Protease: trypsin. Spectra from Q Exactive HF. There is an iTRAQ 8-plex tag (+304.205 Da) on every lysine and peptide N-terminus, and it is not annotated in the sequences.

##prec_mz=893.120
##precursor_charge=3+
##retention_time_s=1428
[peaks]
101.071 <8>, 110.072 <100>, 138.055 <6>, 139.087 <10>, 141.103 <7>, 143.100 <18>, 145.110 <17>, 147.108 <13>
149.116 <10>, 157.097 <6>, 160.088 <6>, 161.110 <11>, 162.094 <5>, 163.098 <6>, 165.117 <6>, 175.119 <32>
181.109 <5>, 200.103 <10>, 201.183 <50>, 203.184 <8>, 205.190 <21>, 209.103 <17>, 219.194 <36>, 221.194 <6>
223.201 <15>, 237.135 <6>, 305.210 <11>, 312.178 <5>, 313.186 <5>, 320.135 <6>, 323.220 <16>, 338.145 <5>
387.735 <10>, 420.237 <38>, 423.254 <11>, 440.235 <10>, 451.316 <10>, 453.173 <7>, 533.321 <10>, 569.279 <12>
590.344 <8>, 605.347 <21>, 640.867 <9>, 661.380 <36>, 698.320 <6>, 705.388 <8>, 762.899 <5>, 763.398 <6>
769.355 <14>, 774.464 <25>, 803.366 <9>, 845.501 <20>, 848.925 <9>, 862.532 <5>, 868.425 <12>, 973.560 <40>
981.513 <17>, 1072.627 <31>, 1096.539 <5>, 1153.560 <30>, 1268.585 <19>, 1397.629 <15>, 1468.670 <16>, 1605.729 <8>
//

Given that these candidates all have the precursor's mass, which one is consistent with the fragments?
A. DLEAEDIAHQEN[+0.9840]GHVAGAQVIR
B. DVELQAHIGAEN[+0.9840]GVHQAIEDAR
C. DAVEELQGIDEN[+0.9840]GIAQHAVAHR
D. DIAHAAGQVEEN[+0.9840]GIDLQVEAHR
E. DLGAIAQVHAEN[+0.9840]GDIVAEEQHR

The answer is DLGAIAQVHAEN[+0.9840]GDIVAEEQHR, option E.

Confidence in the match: firm, 99%
Peaks accounted for: y1 175.119; y2 312.178; y3 440.235; y4 569.279; y5 698.320; y6 769.355; y7 868.425; y8 981.513; y9 1096.539; y10 1153.560; y11 1268.585; y12 1397.629; y13 1468.670; y14 1605.729; y14(2+) 803.366; b1 420.237; b2 533.321; b3 590.344; b4 661.380; b5 774.464; b6 845.501; b7 973.560; b8 1072.627; b9(2+) 605.347; b10(2+) 640.867; b11(2+) 705.388; b12(2+) 762.899; b14(2+) 848.925; int. HA-CO 181.109; int. AQ 200.103; int. HA 209.103; int. VH 237.135; int. IAQ 313.186; int. HAE-H2O 320.135; int. HAE 338.145; int. HAEN[+0.9840] 453.173; Q immonium 101.071; H immonium 110.072; cleaved tag 305.210; b12(2+) isotope 763.398